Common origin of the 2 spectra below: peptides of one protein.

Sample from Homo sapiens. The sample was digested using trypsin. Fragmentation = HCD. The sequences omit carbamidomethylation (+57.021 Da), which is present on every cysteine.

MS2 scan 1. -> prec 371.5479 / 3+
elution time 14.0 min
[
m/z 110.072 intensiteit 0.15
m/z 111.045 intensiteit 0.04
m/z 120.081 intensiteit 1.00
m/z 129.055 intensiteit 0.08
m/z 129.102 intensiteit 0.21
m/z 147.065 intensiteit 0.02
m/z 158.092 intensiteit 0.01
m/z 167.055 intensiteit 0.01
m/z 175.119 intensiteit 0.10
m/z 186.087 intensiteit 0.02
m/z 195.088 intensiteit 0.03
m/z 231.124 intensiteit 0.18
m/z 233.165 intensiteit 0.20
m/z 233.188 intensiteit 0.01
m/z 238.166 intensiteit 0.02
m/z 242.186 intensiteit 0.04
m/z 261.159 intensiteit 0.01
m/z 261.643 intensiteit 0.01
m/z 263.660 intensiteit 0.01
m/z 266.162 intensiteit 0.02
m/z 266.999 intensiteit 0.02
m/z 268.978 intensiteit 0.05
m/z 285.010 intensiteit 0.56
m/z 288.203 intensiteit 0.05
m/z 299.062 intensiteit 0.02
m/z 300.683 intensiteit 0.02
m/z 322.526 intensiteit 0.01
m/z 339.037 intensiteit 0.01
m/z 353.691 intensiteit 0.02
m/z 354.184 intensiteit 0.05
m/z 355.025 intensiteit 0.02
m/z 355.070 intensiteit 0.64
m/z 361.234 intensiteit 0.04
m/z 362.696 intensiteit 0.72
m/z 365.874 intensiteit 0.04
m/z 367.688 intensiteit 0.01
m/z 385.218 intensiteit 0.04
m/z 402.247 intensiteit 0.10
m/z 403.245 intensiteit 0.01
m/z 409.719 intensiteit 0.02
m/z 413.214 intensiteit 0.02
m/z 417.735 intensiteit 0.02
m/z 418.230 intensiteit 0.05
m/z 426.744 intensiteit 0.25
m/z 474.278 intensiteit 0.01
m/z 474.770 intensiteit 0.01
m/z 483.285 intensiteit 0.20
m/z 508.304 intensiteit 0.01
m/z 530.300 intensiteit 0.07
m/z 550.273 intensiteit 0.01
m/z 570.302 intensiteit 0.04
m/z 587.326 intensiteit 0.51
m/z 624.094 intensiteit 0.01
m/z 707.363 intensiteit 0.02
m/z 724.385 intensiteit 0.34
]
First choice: FLKHGQNIR
How sure: 0.99
Peaks accounted for: imm H 110.072, imm F 120.081, y1-NH3 158.092, y1 175.119, int. GQ 186.087, int. HG 195.088, a2 233.165, int. KH-CO 238.166, int. LK 242.186, b2 261.159, b4^2+ 263.660, int. KH 266.162, y2 288.203, y8^3+ 322.526, y6-NH3^2+ 354.184, y6^2+ 362.696, prec-NH3^3+ 365.874, y3-NH3 385.218, y3 402.247, int. GQNI 413.214, y7-NH3^2+ 418.230, y7^2+ 426.744, y8-NH3^2+ 474.770, y8^2+ 483.285, b4-H2O 508.304, y4 530.300, y5-NH3 570.302, y5 587.326, y6-NH3 707.363, y6 724.385

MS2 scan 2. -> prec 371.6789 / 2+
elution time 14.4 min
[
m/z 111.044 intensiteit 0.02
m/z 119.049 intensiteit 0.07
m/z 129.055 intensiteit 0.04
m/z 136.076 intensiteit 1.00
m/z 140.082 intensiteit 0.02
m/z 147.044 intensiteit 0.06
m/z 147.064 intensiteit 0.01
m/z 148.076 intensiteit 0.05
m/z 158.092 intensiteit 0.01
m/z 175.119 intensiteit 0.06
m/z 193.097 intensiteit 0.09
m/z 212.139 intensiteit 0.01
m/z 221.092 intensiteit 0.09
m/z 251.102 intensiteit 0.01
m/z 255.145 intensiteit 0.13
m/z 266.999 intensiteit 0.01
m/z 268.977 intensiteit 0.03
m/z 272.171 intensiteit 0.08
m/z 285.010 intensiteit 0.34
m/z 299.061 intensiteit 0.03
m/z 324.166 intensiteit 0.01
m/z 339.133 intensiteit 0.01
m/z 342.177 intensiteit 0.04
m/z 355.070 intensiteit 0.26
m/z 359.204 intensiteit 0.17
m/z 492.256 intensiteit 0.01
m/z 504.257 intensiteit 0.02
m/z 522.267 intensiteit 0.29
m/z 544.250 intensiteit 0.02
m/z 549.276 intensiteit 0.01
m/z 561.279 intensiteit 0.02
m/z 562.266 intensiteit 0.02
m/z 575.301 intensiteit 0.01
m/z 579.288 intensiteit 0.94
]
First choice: YGYSPR
How sure: 0.99
Peaks accounted for: imm Y 136.076, y1-NH3 158.092, y1 175.119, a2 193.097, b2 221.092, int. YS 251.102, y2-NH3 255.145, y2 272.171, y3-NH3 342.177, y3 359.204, y4-H2O 504.257, y4 522.267, y5-H2O 561.279, y5-NH3 562.266, y5 579.288

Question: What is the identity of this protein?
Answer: Spindle and kinetochore-associated protein 3 (SKA3, Q8IX90).

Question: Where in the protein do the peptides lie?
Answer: YGYSPR (100-105), FLKHGQNIR (397-405).

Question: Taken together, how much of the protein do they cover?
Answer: covered=15; length=412 residues; coverage=4%